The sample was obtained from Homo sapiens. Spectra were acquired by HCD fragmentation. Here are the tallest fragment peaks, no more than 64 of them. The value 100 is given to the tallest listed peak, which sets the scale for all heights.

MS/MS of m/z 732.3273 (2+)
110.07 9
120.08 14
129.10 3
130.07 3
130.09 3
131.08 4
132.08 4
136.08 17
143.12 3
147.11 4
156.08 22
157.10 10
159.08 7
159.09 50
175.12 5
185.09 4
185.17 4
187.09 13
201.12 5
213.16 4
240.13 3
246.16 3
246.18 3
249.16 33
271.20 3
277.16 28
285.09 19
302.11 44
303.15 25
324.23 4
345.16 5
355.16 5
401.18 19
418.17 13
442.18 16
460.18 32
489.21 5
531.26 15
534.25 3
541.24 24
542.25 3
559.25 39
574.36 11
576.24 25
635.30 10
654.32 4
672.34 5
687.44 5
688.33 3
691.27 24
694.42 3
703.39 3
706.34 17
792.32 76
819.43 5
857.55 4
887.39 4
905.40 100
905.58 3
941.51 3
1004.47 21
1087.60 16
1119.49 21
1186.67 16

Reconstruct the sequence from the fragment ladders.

The precursor at m/z 732.3273 with charge 2+ has a neutral mass of 1462.640 Da.

y ions: C-terminus first, starting mass water plus a proton (19.018):
y1 156.08: +137.06 = H
y2 303.15: +147.07 = F
y3 418.17: +115.02 = D
y4 489.21: +71.04 = A
y5 576.24: +87.03 = S
y6 691.27: +115.03 = D
y7 792.32: +101.05 = T
y8 905.40: +113.08 = L/I
y9 1004.47: +99.07 = V
y10 1119.49: +115.02 = D
Taking the last y ion from MH+ leaves 344.16 = an unassigned stretch

b ladder as read from the N-terminus, with a proton (1.007) as the base:
b2 159.08: +158.07 = a mass that would fit A + S, or G + T
b3 345.16: +186.08 = W
b4 460.18: +115.02 = D
b5 559.25: +99.07 = V
b6 672.34: +113.09 = L/I

From these steps alone: [gap 158.07]WDVLTDSADFH. L = Leu or Ile.

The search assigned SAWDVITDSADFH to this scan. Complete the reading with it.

158.07 = SA (calculated 158.069)
Its calculated mass is 1462.636 Da, and the precursor gives 1462.640.

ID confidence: 99%
Labelled peaks: immonium H (110.07), immonium F (120.08), a2 (131.08), y1 (156.08), b2 (159.08), immonium W (159.09), int(VI-CO) (185.17), int(VI) (213.16), int(WD) (302.11), y2 (303.15), b3 (345.16), int(WDV) (401.18), y3 (418.17), b4-H2O (442.18), b4 (460.18), y4 (489.21), a5 (531.26), b5-H2O (541.24), b5 (559.25), y5 (576.24), b6-H2O (654.32), b6 (672.34), y6 (691.27), y7 (792.32), y8-H2O (887.39), y8 (905.40), y9 (1004.47), y10 (1119.49)